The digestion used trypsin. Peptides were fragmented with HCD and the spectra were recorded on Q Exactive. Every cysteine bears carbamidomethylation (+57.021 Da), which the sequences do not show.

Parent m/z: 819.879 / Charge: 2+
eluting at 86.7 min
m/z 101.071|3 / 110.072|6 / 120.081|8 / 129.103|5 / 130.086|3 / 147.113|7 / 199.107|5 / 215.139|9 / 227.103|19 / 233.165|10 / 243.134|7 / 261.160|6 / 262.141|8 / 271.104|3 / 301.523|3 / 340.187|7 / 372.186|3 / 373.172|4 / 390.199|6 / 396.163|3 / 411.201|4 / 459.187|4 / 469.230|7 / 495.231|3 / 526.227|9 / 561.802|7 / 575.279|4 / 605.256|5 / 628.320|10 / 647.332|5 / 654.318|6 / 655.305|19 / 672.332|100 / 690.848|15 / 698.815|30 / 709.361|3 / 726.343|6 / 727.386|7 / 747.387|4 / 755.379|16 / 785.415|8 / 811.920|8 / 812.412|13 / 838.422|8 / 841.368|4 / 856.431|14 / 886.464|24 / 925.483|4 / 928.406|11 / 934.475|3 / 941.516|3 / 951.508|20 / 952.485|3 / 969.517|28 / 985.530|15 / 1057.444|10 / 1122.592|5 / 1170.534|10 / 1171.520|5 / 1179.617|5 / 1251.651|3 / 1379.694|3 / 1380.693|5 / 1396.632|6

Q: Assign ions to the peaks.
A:
y2+	271.104
y4+	459.187
y6+	655.305
y7+	726.343
y8+	841.368
y9+	928.406
y10+	1057.444
y11+	1170.534
y13+	1396.632
y13++	698.815
b2+	243.134
b3+	340.187
b4+	469.230
a2+	215.139
imm. H	110.072

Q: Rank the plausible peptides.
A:
* IEPELESDAPVTSHD (prob. 99%)